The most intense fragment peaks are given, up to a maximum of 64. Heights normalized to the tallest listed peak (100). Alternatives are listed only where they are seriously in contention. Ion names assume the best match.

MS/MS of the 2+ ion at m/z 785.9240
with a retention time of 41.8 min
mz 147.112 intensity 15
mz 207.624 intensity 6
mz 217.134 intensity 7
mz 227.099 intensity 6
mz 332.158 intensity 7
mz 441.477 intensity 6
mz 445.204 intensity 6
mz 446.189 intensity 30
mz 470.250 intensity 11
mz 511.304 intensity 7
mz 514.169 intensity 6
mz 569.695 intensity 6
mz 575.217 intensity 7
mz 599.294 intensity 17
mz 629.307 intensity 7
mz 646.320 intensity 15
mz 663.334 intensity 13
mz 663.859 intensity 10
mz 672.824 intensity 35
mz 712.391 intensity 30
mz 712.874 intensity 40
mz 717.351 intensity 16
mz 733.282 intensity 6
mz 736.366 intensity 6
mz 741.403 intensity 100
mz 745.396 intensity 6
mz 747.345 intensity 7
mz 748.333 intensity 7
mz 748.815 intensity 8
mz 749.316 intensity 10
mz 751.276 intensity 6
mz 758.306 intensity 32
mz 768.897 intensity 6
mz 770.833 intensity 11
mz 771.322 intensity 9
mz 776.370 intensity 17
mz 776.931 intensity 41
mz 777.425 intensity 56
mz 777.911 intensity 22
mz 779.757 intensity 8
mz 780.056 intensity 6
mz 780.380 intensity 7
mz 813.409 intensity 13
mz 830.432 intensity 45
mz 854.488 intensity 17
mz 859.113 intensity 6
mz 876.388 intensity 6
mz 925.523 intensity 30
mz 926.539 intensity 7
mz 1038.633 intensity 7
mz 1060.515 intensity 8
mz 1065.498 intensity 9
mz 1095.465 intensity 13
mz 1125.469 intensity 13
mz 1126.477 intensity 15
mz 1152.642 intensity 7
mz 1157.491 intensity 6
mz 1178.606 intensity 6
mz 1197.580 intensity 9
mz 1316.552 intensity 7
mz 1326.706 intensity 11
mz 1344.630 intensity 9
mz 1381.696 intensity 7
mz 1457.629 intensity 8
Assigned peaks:
y1 +K 147.112
y6 741.403
y7 +I 854.488
y8 +A 925.523
y10 +NL 1152.642
y12 +SS 1326.706
y12(2+) 663.859
y13(2+) +P 712.391
b3 +FPS 332.158
b6 +SNL 646.320
b7 +A 717.351
b8 +I 830.432
b11 +PNH 1178.606
b12(2+) +F 663.334
b13(2+) +V 712.874
y9-17(2+) 511.304
b8-17 813.409
a2 217.134
precursor-18(2+) 776.931
precursor-18(2+) M+1 777.425
Peptide: FPSSNLAIPNHFVK
P(correct): 0.99
Not ruled out: none
Molecular formula: C74H111N19O19 | Theoretical neutral mass: 1569.8304 Da | Precursor error: +2.0 ppm | Bond coverage: 10 of 13 | Measured neutral mass: 1569.833 Da | Order not shown by the fragments: N5-L6, P9-H11

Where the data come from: Conditions of this sample: run type: standard. Tandem mass spectra were obtained by HCD. Source: synthetic peptides.